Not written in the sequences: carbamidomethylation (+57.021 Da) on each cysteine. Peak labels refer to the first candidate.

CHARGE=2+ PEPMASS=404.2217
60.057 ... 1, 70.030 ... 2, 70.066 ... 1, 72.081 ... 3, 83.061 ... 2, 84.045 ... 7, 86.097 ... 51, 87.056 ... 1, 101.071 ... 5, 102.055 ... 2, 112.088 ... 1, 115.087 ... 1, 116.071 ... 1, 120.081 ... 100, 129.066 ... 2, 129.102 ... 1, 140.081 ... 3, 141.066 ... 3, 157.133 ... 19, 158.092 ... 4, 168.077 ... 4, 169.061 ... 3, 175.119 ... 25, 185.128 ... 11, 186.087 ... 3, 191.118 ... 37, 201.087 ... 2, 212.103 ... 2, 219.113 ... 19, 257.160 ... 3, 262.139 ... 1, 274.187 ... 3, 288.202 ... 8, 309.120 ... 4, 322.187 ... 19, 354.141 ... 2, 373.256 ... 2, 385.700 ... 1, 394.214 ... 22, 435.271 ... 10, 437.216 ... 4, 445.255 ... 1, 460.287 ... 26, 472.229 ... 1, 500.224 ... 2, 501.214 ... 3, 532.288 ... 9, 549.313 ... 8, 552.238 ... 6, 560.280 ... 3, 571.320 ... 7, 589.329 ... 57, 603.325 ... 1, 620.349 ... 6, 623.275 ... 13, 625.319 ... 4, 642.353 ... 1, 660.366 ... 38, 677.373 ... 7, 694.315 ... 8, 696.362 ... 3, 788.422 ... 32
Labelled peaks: 120.081 = imm F | 589.329 = y5 | 660.366 = y6 | 191.118 = a2 | 460.287 = y4 | 175.119 = y1 | 219.113 = b2 | 571.320 = y5-H2O | 84.045 = imm E-H2O | 158.092 = y1-NH3 | 257.160 = y2-NH3 | 274.187 = y2 | 72.081 = imm V | 102.055 = imm E | 201.087 = int. AE | 373.256 = y3 | 112.088 = imm R-NH3 | 642.353 = y6-H2O
Proposed peptides:
  FAESVVR (0.99)
PTMs: none | Chemical formula: C36H58N10O11 | Precursor error: +0.2 ppm | Bonds covered: 6 of 6 | Order taken from the database: none

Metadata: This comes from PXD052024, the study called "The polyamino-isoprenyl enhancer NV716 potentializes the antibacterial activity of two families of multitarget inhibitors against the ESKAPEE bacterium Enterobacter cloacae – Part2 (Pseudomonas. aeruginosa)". Sample origin: Pseudomonas aeruginosa BWHPSA046. The sample: strain: PAO1; material: total cell lysate; extract: streptavidin enrichment of desthiobiotin-clicked proteins. The peptides come from proteins digested with trypsin. What were the spectra measured on? Q Exactive Plus. Fragment peaks have been charge-reduced to 1+ wherever their charge could be determined.